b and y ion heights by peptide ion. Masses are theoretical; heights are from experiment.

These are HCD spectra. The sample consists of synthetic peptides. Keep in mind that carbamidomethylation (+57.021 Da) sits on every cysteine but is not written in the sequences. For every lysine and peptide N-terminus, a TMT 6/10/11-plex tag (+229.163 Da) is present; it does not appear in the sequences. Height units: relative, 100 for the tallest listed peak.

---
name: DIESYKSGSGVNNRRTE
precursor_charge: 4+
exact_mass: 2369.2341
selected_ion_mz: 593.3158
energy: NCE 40
m_z: [148.060, 249.108, 281.159, 338.180, 345.197, 395.202, 405.209, 458.281, 473.247, 511.948, 516.763, 545.273, 561.310, 566.302, 587.324, 595.313, 597.842, 638.327, 641.358, 656.018, 669.869, 674.356, 675.353, 676.022, 713.385, 741.896, 767.418, 791.430, 837.419, 848.451, 848.950, 892.466, 956.987]
abundance: [6, 5, 2, 4, 37, 3, 11, 25, 1, 3, 1, 7, 100, 3, 32, 18, 33, 8, 6, 5, 13, 26, 9, 26, 11, 37, 2, 5, 5, 2, 2, 2, 2]
annotation: ["y1+", "y2+", "y4++", "y5++", "b1+", "y6++", "y3+", "b2+", "y8++", "y12+++", "y9++", "y10++", "y4+", "y13+++", "b3+", "y14+++", "b6++", "y15+++", "b7++", "b14+++", "b8++", "b4+", "y5+", "y16+++", "b9++", "b10++", "y12++", "b11++", "b5+", "b12++", "y13++", "y14++", "y15++"]

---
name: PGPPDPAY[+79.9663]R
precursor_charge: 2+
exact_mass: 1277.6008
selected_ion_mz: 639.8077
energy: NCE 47
m_z: [175.119, 327.223, 384.244, 418.149, 481.297, 489.186, 586.238, 693.377, 798.318, 895.371]
abundance: [34, 1, 30, 4, 3, 2, 100, 28, 1, 1]
annotation: ["y1+", "b1+", "b2+", "y2+", "b3+", "y3+", "y4+", "b5+", "y6+", "y7+"]

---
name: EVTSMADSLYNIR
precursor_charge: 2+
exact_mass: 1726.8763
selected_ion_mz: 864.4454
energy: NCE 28
m_z: [175.119, 288.203, 359.213, 402.246, 458.281, 559.329, 646.361, 765.425, 777.401, 848.439, 880.452, 951.489, 963.465, 1050.497, 1082.530, 1163.582, 1169.562, 1270.610, 1326.645, 1369.678, 1440.688, 1553.772]
abundance: [19, 6, 37, 6, 35, 13, 10, 100, 22, 13, 14, 14, 84, 10, 9, 12, 14, 29, 8, 28, 7, 9]
annotation: ["y1+", "y2+", "b1+", "y3+", "b2+", "b3+", "b4+", "y6+", "b5+", "b6+", "y7+", "y8+", "b7+", "b8+", "y9+", "b9+", "y10+", "y11+", "b10+", "y12+", "b11+", "b12+"]